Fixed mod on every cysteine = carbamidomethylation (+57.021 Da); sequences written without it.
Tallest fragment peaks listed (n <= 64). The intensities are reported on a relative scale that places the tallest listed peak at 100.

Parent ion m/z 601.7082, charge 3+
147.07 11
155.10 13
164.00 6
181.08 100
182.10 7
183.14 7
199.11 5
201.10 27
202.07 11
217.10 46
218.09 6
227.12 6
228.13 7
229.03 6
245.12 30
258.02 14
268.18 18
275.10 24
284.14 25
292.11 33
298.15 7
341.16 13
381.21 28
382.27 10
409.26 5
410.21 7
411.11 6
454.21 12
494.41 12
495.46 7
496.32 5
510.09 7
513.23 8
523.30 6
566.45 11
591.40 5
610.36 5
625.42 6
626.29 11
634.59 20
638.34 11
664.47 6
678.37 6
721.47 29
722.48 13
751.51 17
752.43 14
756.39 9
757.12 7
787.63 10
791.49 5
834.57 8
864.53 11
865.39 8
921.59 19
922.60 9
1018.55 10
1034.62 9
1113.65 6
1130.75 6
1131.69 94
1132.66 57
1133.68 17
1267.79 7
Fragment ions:
mz,ion
155.10,y1 +K[Label:13C(6)15N(2)]
268.18,y2 +L
381.21,y3 +I
494.41,y4 +I
664.47,y6 +GI
721.47,y7 +G
834.57,y8 +I
921.59,y9 +S
1034.62,y10 +L
1131.69,y11 +P
566.45,y11++
1267.79,y12 +K[Label:13C(6)15N(2)]
634.59,y12++
756.39,y14++ +PF
292.11,b2 +YQ
625.42,y12-H2O++
275.10,b2-NH3
864.53,b7-H2O
382.27,y3 isotope
722.48,y7 isotope
922.60,y9 isotope
1132.66,y11 isotope
Possible identities:
#1 YQPFK[Label:13C(6)15N(2)]PLSIGGIIILK[Label:13C(6)15N(2)], probability 0.99
Mass error: -0.7 ppm | Cleavages seen: 12 of 15 | Protein: 26S proteasome non-ATPase regulatory subunit 1 (PSMD1, Q99460) | Protein positions: 900-915 | Taxon: Homo sapiens | Neutral mass: 1802.103 Da | Order not shown by the fragments: Y1-Q2, P3-F4, G11-I12

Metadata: The sample was obtained from Homo sapiens. Spectra from Orbitrap Fusion. Low-resolution MS/MS; allow 0.5 m/z on fragment masses.